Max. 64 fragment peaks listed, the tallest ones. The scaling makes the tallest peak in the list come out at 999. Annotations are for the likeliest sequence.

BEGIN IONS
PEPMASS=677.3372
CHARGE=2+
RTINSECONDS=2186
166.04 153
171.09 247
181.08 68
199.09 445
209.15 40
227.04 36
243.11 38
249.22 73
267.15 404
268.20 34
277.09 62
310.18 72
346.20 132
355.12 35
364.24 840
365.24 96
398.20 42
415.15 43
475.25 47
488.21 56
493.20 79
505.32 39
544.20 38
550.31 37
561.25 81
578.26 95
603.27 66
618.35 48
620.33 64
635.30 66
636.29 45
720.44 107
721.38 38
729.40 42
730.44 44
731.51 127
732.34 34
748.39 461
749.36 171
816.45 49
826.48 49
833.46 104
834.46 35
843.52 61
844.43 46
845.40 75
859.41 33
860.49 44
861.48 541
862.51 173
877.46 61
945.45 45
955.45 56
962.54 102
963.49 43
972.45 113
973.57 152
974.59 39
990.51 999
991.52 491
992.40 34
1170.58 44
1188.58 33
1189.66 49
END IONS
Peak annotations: 166.04 y1 +F, 267.15 y2 +T, 364.24 y3 +P, 493.20 y4 +E, 415.15 b4, 578.26 b5 +Y, 635.30 b6 +G, 748.39 b7 +L, 861.48 b8 +I, 990.51 b9 +E, 1188.58 b11 +PT, 249.22 y2-H2O, 346.20 y3-H2O, 475.25 y4-H2O, 227.04 b2-NH3, 398.20 b4-NH3, 561.25 b5-NH3, 618.35 b6-NH3, 730.44 b7-H2O, 843.52 b8-H2O, 972.45 b9-H2O, 973.57 b9-NH3, 1170.58 b11-H2O, 550.31 a5, 720.44 a7, 833.46 a8, 962.54 a9, 365.24 y3 isotope, 749.36 b7 isotope, 862.51 b8 isotope, 974.59 b9-NH3 isotope, 991.52 b9 isotope
Proposed peptide: KDGNYGLIEPTF (99%)
Molecular formula: C62H92N14O20
Precursor error: -1.0 ppm
Cleavages seen: 8 of 11
Precursor neutral mass: 1352.660 Da
Stretches of unproven order: K1-N4

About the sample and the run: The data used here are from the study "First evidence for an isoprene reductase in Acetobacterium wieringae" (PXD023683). Conditions of this sample: organism: enrichment culture (Acetobacterium wieringae and Comamonas sp.); material: cells; medium: H2/bicarbonate minimal medium; treatment: isoprene; time: 10 days. The protein sample was treated with trypsin for digestion. Fragmentation: HCD; instrument: Orbitrap Fusion Lumos. Fragments were measured at unit resolution, so match them within 0.5 m/z.